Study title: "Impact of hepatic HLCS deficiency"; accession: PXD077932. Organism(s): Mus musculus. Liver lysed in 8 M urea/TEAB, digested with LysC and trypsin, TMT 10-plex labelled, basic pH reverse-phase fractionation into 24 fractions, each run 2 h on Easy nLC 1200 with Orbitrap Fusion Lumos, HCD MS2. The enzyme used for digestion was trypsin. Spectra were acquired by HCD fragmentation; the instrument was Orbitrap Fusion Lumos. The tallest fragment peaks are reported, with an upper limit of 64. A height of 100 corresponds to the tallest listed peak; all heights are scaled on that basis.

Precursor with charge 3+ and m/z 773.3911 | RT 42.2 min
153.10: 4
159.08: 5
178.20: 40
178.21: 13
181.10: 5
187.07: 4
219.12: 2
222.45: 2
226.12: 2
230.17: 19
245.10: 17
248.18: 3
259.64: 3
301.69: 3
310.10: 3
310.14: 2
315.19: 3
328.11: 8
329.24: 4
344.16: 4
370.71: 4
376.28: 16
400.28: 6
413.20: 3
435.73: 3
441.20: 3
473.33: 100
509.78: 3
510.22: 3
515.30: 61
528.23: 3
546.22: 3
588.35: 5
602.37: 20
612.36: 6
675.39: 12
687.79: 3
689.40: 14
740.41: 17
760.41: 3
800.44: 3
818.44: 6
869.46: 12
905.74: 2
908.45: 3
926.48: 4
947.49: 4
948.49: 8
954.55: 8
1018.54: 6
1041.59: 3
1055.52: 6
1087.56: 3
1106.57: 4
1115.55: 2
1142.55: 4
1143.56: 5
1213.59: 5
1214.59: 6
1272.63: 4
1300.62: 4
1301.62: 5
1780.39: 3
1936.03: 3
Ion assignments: {"y2": 473.33, "b3": 515.30, "tag ion": 230.17, "internal-PM[Oxidation]": 245.10, "b5": 740.41, "y1": 376.28, "b6": 869.46, "y4": 675.39, "y7-CH4SO": 954.55, "b8": 1055.52, "b2": 400.28, "y7": 1018.54, "b10 isotope": 1214.59, "b4": 612.36, "b11 isotope": 1301.62, "y3": 588.35, "internal-SA": 159.08, "b9 isotope": 1143.56, "b10": 1213.59, "b7": 926.48, "b9": 1142.55, "a11": 1272.63, "b1": 329.24, "internal-AD": 187.07, "b11": 1300.62, "internal-PM[Oxidation]V": 344.16, "internal-PM[Oxidation]VSD": 546.22, "y8-H2O": 1087.56, "y7++": 509.78, "internal-PQ": 226.12}
Assignment: [TMT6plex]-VADPQEGESASPM[Oxidation]VSDPK[TMT6plex] - secure
Precursor mass error: +0.1 ppm | Explained intensity: 65% | Bond coverage: 15 of 17 | Neutral mass: 2317.151 Da